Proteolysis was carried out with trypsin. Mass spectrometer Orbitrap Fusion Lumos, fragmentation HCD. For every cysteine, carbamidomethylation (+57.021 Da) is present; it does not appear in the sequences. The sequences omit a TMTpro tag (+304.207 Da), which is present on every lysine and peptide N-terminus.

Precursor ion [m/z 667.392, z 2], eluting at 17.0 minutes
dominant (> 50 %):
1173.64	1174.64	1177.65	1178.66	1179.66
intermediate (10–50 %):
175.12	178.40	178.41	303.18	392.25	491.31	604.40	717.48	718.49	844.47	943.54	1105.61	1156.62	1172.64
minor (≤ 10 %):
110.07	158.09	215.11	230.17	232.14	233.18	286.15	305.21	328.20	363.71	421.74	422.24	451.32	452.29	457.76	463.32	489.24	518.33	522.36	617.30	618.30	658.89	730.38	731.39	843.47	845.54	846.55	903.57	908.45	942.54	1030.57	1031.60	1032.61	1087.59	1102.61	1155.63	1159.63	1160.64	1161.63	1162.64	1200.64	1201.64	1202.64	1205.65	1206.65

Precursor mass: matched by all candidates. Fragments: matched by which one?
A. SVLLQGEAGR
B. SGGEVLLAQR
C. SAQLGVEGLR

The peptide is SVLLQGEAGR (A). In terms of matched b and y ions, the counts are 15 for A, 5 for B and 3 for C.

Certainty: near certain, 99%
Interpreted peaks:
| m/z | ion |
|---|---|
| 175.12 | y1+ |
| 232.14 | y2+ |
| 303.18 | y3+ |
| 489.24 | y5+ |
| 617.30 | y6+ |
| 730.38 | y7+ |
| 843.47 | y8+ |
| 422.24 | y8++ |
| 942.54 | y9+ |
| 392.25 | b1+ |
| 491.31 | b2+ |
| 604.40 | b3+ |
| 717.48 | b4+ |
| 845.54 | b5+ |
| 1031.60 | b7+ |
| 158.09 | y1-NH3+ |
| 215.11 | y2-NH3+ |
| 286.15 | y3-NH3+ |
| 463.32 | a2+ |
| 305.21 | tag ion |